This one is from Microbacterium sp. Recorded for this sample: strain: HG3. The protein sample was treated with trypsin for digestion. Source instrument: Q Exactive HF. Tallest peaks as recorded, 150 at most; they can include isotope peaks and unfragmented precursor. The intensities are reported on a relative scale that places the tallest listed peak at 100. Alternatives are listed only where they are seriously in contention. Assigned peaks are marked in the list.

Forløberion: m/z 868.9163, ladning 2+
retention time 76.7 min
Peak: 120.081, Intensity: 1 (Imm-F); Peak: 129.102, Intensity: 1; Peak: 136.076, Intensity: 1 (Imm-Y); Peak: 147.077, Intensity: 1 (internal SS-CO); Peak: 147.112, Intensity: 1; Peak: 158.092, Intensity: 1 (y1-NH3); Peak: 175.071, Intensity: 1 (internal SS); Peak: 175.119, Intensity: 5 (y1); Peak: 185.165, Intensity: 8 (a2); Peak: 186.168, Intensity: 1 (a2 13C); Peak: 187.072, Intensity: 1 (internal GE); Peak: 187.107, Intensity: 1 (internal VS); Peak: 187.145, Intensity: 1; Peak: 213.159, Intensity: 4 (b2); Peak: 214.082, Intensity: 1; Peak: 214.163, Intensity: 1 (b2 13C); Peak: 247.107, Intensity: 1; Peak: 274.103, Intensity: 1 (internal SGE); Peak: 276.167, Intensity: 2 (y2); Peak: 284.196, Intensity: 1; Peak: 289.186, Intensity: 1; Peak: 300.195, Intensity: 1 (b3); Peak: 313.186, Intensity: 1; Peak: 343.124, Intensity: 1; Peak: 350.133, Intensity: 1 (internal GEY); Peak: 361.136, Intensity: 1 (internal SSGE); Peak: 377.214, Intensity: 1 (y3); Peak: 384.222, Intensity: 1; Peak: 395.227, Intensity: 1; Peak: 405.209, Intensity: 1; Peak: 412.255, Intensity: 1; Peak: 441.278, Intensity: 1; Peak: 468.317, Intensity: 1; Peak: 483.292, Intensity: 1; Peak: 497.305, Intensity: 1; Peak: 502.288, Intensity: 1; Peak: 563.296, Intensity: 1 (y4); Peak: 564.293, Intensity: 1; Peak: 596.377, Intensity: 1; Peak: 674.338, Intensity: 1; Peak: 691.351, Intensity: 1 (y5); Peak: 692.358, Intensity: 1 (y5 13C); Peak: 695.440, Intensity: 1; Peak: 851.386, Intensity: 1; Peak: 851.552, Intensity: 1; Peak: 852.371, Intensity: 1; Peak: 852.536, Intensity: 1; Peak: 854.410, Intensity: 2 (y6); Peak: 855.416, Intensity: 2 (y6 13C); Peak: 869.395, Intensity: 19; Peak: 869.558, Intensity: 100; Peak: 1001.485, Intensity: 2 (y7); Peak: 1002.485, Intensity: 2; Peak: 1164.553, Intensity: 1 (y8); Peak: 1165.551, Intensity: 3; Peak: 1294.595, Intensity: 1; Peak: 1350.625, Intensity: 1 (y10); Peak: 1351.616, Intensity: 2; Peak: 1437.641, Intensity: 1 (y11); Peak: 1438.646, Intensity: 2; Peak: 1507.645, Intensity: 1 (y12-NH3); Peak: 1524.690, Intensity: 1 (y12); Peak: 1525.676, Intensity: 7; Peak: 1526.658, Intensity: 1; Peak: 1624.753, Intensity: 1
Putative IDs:
1) IVSSGEYFYQWTTR - 0.99
Monoisotopic mass: 1735.8206 Da
Mass error: -1.5 ppm
Intensity explained: 20%
Backbone bonds with an ion: 11 of 13
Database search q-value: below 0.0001
Precursor neutral mass: 1735.818 Da